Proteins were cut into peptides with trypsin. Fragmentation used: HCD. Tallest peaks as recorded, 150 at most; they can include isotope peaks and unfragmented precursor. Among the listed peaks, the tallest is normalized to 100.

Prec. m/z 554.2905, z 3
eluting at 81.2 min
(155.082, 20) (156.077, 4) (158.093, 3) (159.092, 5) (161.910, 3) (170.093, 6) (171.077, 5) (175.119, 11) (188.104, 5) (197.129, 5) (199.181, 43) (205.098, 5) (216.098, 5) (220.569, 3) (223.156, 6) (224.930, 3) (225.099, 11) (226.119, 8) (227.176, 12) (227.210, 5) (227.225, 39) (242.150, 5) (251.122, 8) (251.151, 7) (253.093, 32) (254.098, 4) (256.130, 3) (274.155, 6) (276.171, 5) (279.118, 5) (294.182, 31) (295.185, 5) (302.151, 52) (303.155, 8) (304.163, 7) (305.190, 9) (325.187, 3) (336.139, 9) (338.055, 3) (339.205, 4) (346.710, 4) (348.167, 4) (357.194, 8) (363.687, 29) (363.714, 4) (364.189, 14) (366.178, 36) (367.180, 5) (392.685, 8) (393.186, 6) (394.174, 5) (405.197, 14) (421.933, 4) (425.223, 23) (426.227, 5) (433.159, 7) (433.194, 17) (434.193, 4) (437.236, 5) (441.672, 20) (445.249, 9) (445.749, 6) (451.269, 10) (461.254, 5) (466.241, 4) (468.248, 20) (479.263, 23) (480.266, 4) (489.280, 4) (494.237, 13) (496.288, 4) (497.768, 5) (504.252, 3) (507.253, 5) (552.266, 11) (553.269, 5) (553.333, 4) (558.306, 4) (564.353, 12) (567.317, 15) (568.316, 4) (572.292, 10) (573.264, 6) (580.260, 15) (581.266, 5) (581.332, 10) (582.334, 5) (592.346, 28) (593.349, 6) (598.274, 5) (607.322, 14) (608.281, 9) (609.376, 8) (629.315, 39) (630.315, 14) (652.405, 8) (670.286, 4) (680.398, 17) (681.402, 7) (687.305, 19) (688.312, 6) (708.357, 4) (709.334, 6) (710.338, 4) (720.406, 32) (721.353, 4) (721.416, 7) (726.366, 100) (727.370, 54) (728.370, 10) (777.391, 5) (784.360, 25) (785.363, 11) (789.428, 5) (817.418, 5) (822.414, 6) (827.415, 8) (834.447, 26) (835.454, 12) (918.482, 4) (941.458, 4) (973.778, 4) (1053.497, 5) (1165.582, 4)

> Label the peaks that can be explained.
- a_2, 199.181
- b_2, 227.176
- TPG internal, 256.130
- y_2-H2O, 276.171
- y_2, 294.182
- y_2 iso1, 295.185
- PGF internal, 302.151
- PGF internal iso1, 303.155
- GFM internal, 336.139
- y_6²⁺, 363.687
- y_6²⁺ iso1, 364.189
- LDH internal, 366.178
- LDH internal iso1, 367.180
- y_3, 425.223
- y_3 iso1, 426.227
- PGFM internal, 433.194
- PGFM internal iso1, 434.193
- a_4, 451.269
- b_4-H2O, 461.254
- b_8²⁺, 468.248
- b_4, 479.263
- b_4 iso1, 480.266
- DHLQ internal, 494.237
- a_5, 564.353
- y_4, 572.292
- PGFMF internal, 580.260
- PGFMF internal iso1, 581.266
- b_5, 592.346
- b_5 iso1, 593.349
- y_5, 629.315
- y_5 iso1, 630.315
- y_6-NH3, 709.334
- y_6-NH3 iso1, 710.338
- b_6, 720.406
- y_6, 726.366
- y_6 iso1, 727.370
- y_6 iso2, 728.370
- b_7-NH3, 817.418
- y_7, 827.415
- b_7, 834.447
- b_7 iso1, 835.454
- y_8, 941.458
- y_10-NH3, 1165.582

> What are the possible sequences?
#1 LLDHLQNTPGFMFK (99%)

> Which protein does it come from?
ATP-dependent RNA helicase (ddx18, Q6DRL1), residues 294 to 307.

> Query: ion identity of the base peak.
Peak m/z 726.366 -> y_6: the last 6 residues (PGFMFK), charge 1+.

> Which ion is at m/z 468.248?
The peak at m/z 468.248 is assigned to b_8²⁺, which represents the first 8 residues (LLDHLQNT), charge 2+.